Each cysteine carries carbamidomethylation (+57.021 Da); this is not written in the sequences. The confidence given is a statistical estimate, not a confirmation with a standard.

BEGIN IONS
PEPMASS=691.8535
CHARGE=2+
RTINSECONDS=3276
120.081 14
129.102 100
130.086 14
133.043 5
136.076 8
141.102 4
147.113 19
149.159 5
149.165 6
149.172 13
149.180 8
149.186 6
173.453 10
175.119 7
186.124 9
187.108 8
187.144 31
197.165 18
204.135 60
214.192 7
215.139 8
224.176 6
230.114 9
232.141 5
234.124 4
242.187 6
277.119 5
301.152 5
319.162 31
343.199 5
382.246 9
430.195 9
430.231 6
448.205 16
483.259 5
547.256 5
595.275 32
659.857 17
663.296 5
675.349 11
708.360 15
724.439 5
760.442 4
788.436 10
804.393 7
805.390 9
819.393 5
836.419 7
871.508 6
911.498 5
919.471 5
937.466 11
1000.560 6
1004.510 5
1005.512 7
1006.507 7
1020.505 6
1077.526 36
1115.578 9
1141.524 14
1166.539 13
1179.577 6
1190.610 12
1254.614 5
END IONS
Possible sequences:
- KIGM(ox)TQIFEDGK (very strong, 99%)
Molecular formula: C60H99N15O20S
Theoretical neutral mass: 1381.6912 Da
Matched intensity: 71%
Bond coverage: 10 of 11
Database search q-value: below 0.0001
Source protein: Large ribosomal subunit protein uL3 (rplC, Q8RIF5)
Protein positions: 8-19
Organism: Fusobacterium nucleatum
Measured neutral mass: 1381.692 Da
Assigned peaks:
147.113: y1
204.135: y2
319.162: y3
448.205: y4
595.275: y5
708.360: y6
836.419: y7
937.466: y8
1141.524: y10
1254.614: y11
242.187: b2
675.349: b6
788.436: b7
1179.577: b10
129.102: y1-H2O
130.086: y1-NH3
186.124: y2-H2O
187.108: y2-NH3
301.152: y3-H2O
430.195: y4-H2O
819.393: y7-NH3
1020.505: y9-CH4SO
1077.526: y10-CH4SO
1190.610: y11-CH4SO
224.176: b2-H2O
382.246: b4-CH4SO
724.439: b7-CH4SO
871.508: b8-CH4SO
1115.578: b10-CH4SO
214.192: a2
760.442: a7
659.857: precursor-CH4SO++
230.114: internal TQ
277.119: internal FE
343.199: internal TQI
120.081: Imm-F

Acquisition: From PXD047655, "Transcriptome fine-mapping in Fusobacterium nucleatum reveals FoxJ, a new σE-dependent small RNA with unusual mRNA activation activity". This one is from Fusobacterium nucleatum subsp. nucleatum ATCC 23726. The sample: strain: ATCC 23726; material: cells; genome: NZ_CP028109.1. Proteins were subjected to digestion with trypsin. Precursors were fragmented using HCD; instrument: Orbitrap Fusion.